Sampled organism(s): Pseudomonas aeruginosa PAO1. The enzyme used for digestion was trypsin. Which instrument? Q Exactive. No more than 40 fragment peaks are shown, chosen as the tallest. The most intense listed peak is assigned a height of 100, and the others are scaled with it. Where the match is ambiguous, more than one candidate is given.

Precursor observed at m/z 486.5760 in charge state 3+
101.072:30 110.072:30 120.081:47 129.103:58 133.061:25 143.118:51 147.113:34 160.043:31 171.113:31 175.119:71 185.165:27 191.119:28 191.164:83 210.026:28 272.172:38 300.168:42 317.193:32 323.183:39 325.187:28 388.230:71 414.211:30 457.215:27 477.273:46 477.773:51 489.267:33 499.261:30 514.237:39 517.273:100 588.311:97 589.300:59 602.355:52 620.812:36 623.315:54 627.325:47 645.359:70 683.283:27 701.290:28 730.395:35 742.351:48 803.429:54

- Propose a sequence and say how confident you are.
  GRQDGLDQAEAAAR [firm]

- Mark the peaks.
  517.273: y5 | 588.311: y6 | 175.119: y1 | 388.230: y4 | 742.351: b7 | 627.325: b6 | 300.168: y3-NH3 | 514.237: b5 | 317.193: y3 | 499.261: y5-H2O | 101.072: Q immonium | 457.215: b4

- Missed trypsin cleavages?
  No cut occurred after R2, so the count is 1.

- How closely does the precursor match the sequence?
  theoretical_mz=486.5746; error=+2.9 ppm.